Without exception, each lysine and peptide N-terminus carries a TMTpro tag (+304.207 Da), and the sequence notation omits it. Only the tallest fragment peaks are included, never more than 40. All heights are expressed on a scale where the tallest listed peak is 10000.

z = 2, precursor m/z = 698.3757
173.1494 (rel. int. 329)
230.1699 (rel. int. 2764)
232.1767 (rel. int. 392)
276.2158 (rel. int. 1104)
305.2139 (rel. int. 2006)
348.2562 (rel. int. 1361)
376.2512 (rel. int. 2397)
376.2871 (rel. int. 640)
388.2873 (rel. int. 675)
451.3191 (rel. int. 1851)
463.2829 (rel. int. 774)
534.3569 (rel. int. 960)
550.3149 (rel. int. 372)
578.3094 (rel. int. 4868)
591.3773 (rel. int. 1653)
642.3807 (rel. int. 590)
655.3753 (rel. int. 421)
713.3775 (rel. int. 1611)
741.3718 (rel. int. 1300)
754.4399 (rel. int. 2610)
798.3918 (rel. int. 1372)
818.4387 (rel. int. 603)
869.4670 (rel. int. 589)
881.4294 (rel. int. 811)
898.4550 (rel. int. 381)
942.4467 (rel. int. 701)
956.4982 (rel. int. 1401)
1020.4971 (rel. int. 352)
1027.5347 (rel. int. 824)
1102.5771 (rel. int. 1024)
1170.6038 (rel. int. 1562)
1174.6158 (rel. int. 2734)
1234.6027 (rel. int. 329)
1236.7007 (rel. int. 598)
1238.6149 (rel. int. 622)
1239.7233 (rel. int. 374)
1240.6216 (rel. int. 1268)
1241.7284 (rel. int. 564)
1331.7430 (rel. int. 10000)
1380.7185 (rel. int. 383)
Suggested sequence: ASDYGM(+15.99)K (almost certain)
Modified residues: oxidation on M6; Mass error: +0.5 ppm; Backbone bonds with an ion: 6 of 6; Precursor neutral mass: 1394.737 Da; Residues the ladder does not order: none
Peak annotations: 305.2139 tag ion | 348.2562 a1 | 376.2512 b1 | 451.3191 y1 | 463.2829 b2 | 534.3569 y2-CH4SO | 550.3149 a3 | 578.3094 b3 | 591.3773 y3-CH4SO | 655.3753 y3 | 713.3775 a4 | 741.3718 b4 | 754.4399 y4-CH4SO | 798.3918 b5 | 818.4387 y4 | 869.4670 y5-CH4SO | 881.4294 b6-CH4SO | 956.4982 y6-CH4SO | 1020.4971 y6

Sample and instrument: Taxonomy: Mus musculus. Sample conditions: strain: C57BL/6J; genotype: wild type; mixed in run: ages 6, 15, 24 and 30 months. The peptides come from proteins digested with trypsin. Instrument of acquisition: Orbitrap Fusion Lumos.